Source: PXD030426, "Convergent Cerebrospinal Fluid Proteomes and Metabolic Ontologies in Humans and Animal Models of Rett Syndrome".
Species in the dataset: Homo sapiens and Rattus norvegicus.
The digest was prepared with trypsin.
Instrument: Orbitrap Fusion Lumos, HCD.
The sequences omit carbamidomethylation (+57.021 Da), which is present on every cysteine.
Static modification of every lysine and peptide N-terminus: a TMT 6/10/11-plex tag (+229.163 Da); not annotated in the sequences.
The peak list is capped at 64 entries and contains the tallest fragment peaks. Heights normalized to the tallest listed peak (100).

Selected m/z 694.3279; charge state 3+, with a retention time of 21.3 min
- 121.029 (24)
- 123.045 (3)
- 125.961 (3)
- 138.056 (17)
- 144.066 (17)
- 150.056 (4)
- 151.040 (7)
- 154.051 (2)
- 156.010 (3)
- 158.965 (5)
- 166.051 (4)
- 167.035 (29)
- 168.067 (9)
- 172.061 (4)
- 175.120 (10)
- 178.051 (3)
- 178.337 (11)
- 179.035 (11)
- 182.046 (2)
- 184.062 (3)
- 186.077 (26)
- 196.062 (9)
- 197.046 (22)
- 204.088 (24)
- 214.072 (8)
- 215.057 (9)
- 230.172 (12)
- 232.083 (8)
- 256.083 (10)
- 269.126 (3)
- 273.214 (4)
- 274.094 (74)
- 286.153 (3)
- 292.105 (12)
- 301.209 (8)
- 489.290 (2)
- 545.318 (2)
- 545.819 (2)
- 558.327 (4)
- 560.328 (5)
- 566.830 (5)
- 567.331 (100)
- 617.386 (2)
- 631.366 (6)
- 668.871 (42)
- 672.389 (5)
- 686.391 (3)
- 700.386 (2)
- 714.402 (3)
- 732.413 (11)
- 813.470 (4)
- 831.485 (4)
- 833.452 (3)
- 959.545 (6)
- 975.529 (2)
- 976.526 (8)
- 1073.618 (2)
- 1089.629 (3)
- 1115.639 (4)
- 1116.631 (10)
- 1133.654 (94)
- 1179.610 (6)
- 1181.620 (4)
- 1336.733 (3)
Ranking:
1. ATSAATVQR with O-linked sugar of composition HexNAc1Hex1NeuAc2 (+947.323 Da) (unlocalised): fairly confident, 90%
Neutral mass: 2079.962 Da
Identified fragments:
- 138.056: HexNAc fragment
- 144.066: HexNAc fragment
- 168.067: HexNAc-2H2O
- 175.120: y1
- 186.077: HexNAc-H2O
- 204.088: HexNAc
- 230.172: cleaved tag
- 273.214: a1
- 274.094: NeuAc-H2O
- 286.153: y2-NH3
- 292.105: NeuAc
- 301.209: b1
- 489.290: b3
- 560.328: b4
- 567.331: Y0^2
- 631.366: b5
- 668.871: Y1^2
- 714.402: b6-H2O
- 732.413: b6
- 813.470: b7-H2O
- 831.485: b7
- 833.452: y8
- 959.545: b8
- 1133.654: Y0
- 1336.733: Y1